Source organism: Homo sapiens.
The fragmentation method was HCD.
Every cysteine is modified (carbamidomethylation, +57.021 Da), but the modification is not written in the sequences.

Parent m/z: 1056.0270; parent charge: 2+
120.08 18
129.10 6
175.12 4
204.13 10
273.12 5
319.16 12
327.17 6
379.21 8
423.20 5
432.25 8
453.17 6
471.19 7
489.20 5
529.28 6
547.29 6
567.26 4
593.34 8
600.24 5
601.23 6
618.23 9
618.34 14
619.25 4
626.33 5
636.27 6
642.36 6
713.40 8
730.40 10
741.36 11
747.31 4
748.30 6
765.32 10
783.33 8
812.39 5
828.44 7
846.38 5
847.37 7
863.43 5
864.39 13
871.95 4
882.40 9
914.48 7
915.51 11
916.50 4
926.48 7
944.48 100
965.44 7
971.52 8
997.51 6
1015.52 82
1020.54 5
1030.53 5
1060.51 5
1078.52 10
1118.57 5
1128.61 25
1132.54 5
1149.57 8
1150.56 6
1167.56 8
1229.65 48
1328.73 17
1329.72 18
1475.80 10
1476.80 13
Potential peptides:
- TN[Deamidated]GSQFFVTLAPTQWLDGK | 60%
- TNGSQ[Deamidated]FFVTLAPTQWLDGK | 35%
The doubt is over which residue is modified.
From protein: Peptidyl-prolyl cis-trans isomerase-like 1 (PPIL1, Q9Y3C6) | Protein positions: 107-125 | Measured neutral mass: 2110.039 Da
Ions assigned, assuming the first: 120.08 -> immonium F; 129.10 -> y(1)-H2O; 204.13 -> y(2); 273.12 -> int(GSQ); 319.16 -> y(3); 327.17 -> int(PTQ); 423.20 -> int(QFF); 432.25 -> y(4); 471.19 -> b(5)-H2O; 489.20 -> b(5); 529.28 -> int(TQWL); 619.25 -> b(6)-NH3; 626.33 -> int(PTQWL); 636.27 -> b(6); 741.36 -> int(PTQWLD); 765.32 -> b(7)-H2O; 783.33 -> b(7); 864.39 -> b(8)-H2O; 882.40 -> b(8); 926.48 -> y(8)-H2O; 944.48 -> y(8); 965.44 -> b(9)-H2O; 997.51 -> y(9)-H2O; 1015.52 -> y(9); 1078.52 -> b(10)-H2O; 1128.61 -> y(10); 1149.57 -> b(11)-H2O; 1150.56 -> b(11)-NH3; 1167.56 -> b(11); 1229.65 -> y(11); 1328.73 -> y(12); 1475.80 -> y(13); 1476.80 -> y(13) 13C